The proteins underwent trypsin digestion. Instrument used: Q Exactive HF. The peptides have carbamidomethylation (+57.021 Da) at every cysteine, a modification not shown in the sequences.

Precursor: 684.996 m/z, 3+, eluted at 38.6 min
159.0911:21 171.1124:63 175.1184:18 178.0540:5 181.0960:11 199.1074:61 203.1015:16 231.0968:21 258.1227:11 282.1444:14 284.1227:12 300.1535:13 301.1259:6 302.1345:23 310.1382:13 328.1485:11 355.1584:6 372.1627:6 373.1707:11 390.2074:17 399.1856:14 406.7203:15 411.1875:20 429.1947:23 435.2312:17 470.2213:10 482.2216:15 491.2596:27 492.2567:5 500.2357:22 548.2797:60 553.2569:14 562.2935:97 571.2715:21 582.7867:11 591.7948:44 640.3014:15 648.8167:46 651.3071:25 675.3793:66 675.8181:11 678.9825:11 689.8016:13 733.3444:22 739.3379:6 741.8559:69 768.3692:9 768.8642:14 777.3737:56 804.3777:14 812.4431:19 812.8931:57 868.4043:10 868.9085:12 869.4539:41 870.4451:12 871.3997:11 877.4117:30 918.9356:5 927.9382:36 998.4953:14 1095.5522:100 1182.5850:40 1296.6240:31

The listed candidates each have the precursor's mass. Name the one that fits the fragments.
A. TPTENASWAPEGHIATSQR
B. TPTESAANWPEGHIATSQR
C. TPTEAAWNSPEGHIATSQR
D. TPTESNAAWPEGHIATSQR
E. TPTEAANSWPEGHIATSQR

TPTEAAWNSPEGHIATSQR, listed as C. Matches among the b and y ions: 19 for A, 19 for B, 28 for C, 19 for D and 23 for E.

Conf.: 99%
Fragment assignments:
- 175.1184: y1
- 390.2074: y3
- 491.2596: y4
- 562.2935: y5
- 675.3793: y6
- 812.4431: y7
- 406.7203: y7++
- 869.4539: y8
- 435.2312: y8++
- 998.4953: y9
- 1095.5522: y10
- 548.2797: y10++
- 1182.5850: y11
- 591.7948: y11++
- 1296.6240: y12
- 648.8167: y12++
- 741.8559: y13++
- 777.3737: y14++
- 812.8931: y15++
- 877.4117: y16++
- 927.9382: y17++
- 651.3071: y18+++
- 199.1074: b2
- 300.1535: b3
- 429.1947: b4
- 500.2357: b5
- 571.2715: b6
- 871.3997: b8
- 689.8016: b13++
- 582.7867: y11-H2O++
- 640.3014: y12-NH3++
- 733.3444: y13-NH3++
- 768.3692: y14-H2O++
- 768.8642: y14-NH3++
- 804.3777: y15-NH3++
- 868.4043: y16-H2O++
- 868.9085: y16-NH3++
- 918.9356: y17-H2O++
- 181.0960: b2-H2O
- 282.1444: b3-H2O
- 411.1875: b4-H2O
- 482.2216: b5-H2O
- 553.2569: b6-H2O
- 739.3379: b7-H2O
- 171.1124: a2
- 203.1015: TE-CO internal
- 231.0968: TE internal
- 258.1227: AW internal
- 284.1227: PEG internal
- 302.1345: TEA internal
- 310.1382: PTE-H2O internal
- 328.1485: PTE internal
- 372.1627: AWN internal
- 373.1707: TEAA internal
- 399.1856: PTEA internal
- 470.2213: PTEAA internal
- 159.0911: imm W